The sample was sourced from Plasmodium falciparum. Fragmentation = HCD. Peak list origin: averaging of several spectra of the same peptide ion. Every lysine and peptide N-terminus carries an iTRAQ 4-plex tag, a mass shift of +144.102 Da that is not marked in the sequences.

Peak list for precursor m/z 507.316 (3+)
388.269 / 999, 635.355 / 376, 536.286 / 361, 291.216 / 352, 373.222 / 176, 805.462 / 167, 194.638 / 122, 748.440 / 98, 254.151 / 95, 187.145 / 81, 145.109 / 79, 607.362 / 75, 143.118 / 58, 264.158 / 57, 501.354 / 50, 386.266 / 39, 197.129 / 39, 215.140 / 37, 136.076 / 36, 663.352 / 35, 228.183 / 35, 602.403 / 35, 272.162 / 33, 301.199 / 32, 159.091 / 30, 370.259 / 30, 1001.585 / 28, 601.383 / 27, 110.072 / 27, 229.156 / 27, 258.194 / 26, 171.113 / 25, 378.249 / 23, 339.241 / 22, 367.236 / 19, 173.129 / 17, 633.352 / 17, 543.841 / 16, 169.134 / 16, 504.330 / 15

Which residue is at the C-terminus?
That is lysine (K).

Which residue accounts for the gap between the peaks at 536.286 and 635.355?
The match is valine (V): gap 99.069, residue mass 99.068.

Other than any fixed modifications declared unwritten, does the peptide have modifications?
No reportable modification.

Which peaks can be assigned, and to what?
388.27 [y2] | 635.36 [b4] | 536.29 [b3] | 291.22 [y1] | 373.22 [b2] | 805.46 [b6] | 194.64 [y2++] | 748.44 [b5] | 254.15 [GLT-H2O internal] | 187.15 [LT-CO internal] | 145.11 [whole tag] | 607.36 [a4] | 143.12 [LG-CO internal] | 501.35 [y3] | 197.13 [LT-H2O internal] | 215.14 [LT internal] | 136.08 [imm. Y] | 602.40 [y4] | 272.16 [GLT internal] | 370.26 [y2-H2O] | 1001.59 [b8-H2O] | 258.19 [b1] | 171.11 [LG internal]

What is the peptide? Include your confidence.
LDYVLGLTLPK
Confidence in the match: confident

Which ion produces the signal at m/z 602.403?
The peak at m/z 602.403 comes from y4, that is, the last 4 residues (TLPK), charge 1+.

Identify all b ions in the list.
b1, b2, b3, b4, b5 and b6.